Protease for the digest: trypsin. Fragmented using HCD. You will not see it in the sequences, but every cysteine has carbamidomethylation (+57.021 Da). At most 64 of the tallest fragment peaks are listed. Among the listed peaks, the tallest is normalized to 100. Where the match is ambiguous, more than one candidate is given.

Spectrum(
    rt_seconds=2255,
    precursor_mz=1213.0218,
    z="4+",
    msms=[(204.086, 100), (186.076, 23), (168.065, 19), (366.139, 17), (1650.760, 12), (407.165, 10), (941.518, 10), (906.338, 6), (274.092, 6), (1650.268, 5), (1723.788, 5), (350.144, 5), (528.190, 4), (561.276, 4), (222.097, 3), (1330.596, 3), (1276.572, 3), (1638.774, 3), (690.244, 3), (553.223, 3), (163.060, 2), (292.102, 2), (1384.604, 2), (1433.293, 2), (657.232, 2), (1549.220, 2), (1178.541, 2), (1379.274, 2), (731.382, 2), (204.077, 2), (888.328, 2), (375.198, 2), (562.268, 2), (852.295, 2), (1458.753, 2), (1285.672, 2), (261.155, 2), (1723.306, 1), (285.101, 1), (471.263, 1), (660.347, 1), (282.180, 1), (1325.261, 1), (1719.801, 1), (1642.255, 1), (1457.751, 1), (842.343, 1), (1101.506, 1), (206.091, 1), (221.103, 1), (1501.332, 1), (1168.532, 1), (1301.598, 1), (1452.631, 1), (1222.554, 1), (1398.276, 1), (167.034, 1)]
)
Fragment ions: none made
Peptide candidates: none found